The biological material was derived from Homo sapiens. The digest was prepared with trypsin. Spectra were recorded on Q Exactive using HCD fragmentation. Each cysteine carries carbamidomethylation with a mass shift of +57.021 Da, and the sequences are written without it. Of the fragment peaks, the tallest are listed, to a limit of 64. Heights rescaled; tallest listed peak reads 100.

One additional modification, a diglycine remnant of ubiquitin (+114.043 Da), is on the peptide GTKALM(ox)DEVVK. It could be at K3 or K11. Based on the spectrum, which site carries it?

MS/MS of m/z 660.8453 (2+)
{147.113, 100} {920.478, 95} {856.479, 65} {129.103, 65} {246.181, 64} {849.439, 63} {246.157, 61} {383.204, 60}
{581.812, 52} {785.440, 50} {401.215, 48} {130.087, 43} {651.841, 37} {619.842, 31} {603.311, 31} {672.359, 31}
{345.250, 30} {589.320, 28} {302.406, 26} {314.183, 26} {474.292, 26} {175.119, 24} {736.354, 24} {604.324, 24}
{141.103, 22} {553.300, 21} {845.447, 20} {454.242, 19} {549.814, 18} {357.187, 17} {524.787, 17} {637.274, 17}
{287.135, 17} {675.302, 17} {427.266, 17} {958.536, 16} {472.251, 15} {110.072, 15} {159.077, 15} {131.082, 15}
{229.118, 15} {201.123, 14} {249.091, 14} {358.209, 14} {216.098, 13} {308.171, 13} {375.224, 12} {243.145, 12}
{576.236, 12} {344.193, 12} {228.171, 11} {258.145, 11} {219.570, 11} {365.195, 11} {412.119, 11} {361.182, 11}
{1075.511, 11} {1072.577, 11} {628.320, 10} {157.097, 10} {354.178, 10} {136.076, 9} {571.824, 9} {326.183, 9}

The modified residue is K3: GTK(gg)ALM(ox)DEVVK. The signal assigned to y1 at 147.113, y2 at 246.181 and y8 at 920.478 is compatible with K3 and not with K11.

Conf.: 99%
Matched peaks:
129.103  y1-H2O
130.087  y1-NH3
131.082  a2
147.113  y1
159.077  b2
201.123  internal-EV-CO
228.171  y2-H2O
229.118  internal-EV
246.181  y2
314.183  internal-K(gg)A
326.183  internal-TK(gg)-H2O
344.193  internal-TK(gg)
345.250  y3
383.204  b3-H2O
401.215  b3
427.266  internal-K(gg)AL
454.242  b4-H2O
472.251  b4
474.292  y4
549.814  y9-CH4SO^2+
581.812  y9^2+
589.320  y5
651.841  precursor-H2O^2+
672.359  y6-CH4SO
736.354  y6
785.440  y7-CH4SO
849.439  y7
856.479  y8-CH4SO
920.478  y8
1075.511  b9